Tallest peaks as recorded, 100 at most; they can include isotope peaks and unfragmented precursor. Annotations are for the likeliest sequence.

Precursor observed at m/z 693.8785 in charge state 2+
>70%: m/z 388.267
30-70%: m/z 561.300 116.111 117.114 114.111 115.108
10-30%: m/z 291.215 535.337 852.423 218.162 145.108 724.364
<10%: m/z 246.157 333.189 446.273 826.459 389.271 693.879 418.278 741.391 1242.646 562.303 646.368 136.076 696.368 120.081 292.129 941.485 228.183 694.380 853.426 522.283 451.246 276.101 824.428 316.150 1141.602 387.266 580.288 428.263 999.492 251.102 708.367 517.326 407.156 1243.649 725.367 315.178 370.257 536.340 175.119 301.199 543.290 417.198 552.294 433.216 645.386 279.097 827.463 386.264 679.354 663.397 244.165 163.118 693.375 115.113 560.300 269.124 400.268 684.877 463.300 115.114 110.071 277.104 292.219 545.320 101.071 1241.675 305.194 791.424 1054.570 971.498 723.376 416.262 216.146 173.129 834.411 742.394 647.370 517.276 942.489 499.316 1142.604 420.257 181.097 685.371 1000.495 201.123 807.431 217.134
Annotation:
m/z 291.22: y1 +K[iTRAQ4plex]
m/z 388.27: y2 +P
m/z 535.34: y3 +F
m/z 663.40: y4 +Q
m/z 826.46: y5 +Y
m/z 941.49: y6 +D
m/z 1054.57: y7 +L
m/z 1141.60: y8 +S
m/z 246.16: b1 +[iTRAQ4plex]-T
m/z 333.19: b2 +S
m/z 446.27: b3 +L
m/z 561.30: b4 +D
m/z 724.36: b5 +Y
m/z 852.42: b6 +Q
m/z 999.49: b7 +F
m/z 370.26: y2-H2O
m/z 517.33: y3-H2O
m/z 645.39: y4-H2O
m/z 646.37: y4-NH3
m/z 315.18: b2-H2O
m/z 428.26: b3-H2O
m/z 543.29: b4-H2O
m/z 834.41: b6-H2O
m/z 218.16: a1
m/z 305.19: a2
m/z 418.28: a3
m/z 696.37: a5
m/z 824.43: a6
m/z 971.50: a7
m/z 684.88: p-H2O++
m/z 693.88: p++
m/z 173.13: int(SL-CO)
m/z 201.12: int(SL)
m/z 251.10: int(DY-CO)
m/z 279.10: int(DY)
m/z 292.13: int(YQ)
m/z 316.15: int(SLD)
m/z 407.16: int(DYQ)
m/z 101.07: imm(Q)
m/z 120.08: imm(F)
m/z 136.08: imm(Y)
m/z 145.11: whole tag
m/z 114.11: tag reporter
m/z 115.11: tag reporter
m/z 115.11: tag reporter
m/z 115.11: tag reporter
m/z 116.11: tag reporter
m/z 117.11: tag reporter
m/z 292.22: y1 isotope
m/z 389.27: y2 isotope
m/z 536.34: y3 isotope
m/z 562.30: b4 isotope
m/z 647.37: y4-NH3 isotope
m/z 694.38: p++ isotope
m/z 725.37: b5 isotope
m/z 827.46: y5 isotope
m/z 853.43: b6 isotope
m/z 942.49: y6 isotope
m/z 1000.50: b7 isotope
m/z 1142.60: y8 isotope
Potential peptides: {"[iTRAQ4plex]-TSLDYQFPK[iTRAQ4plex]": 0.99}
Molecular formula: C59[13C]6H99N13[15N]2O18 | Share of listed intensity explained: 87% | Backbone bonds with an ion: 8 of 8 | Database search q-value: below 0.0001 | Protein: Fibrous sheath-interacting protein 2 (Fsip2, A2ARZ3) | Location: 626-634 | Protein's organism: Mus musculus | Observed mass: 1385.742 Da | Stretches of unproven order: none

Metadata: Taxonomy: Mus musculus. Experimental condition: material: sperm; itraq mix: Cmtm4 knockout and wild type. Digestion was done with trypsin. Measurements were performed with Q Exactive as the instrument.